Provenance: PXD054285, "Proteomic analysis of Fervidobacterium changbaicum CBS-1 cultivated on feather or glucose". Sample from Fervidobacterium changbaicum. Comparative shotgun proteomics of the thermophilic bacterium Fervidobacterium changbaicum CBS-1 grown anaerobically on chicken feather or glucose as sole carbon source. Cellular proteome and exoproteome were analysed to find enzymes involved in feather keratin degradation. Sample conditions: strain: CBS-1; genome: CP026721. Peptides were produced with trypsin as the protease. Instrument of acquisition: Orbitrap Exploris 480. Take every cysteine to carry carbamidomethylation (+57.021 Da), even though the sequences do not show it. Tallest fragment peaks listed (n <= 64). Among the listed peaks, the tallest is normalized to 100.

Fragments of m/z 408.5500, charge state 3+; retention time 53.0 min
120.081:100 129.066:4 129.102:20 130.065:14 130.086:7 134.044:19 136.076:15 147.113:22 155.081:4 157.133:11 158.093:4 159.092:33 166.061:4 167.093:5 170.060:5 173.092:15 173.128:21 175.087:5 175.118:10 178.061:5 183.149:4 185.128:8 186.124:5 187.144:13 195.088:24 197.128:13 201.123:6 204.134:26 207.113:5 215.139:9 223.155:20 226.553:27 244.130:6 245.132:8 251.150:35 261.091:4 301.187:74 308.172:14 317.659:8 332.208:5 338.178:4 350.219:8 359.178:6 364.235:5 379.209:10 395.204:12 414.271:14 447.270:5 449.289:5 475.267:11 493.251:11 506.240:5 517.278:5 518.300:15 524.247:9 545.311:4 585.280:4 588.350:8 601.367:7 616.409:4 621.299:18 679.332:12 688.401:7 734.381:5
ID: GHLANWMIPGK
Match confidence: confident, 99%
Competing matches: none close
Theoretical neutral mass: 1222.6281 Da
Intensity explained: 34%
Bond coverage: 9 of 10
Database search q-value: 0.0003
Measured neutral mass: 1222.628 Da
Residues whose order the peaks leave open: G1-H2
Ions assigned: 129.102 = y1-H2O, 130.086 = y1-NH3, 147.113 = y1, 159.092 = immonium W, 167.093 = a2, 186.124 = y2-H2O, 195.088 = b2, 204.134 = y2, 301.187 = y3, 308.172 = b3, 379.209 = b4, 414.271 = y4, 493.251 = b5, 545.311 = y5, 679.332 = b6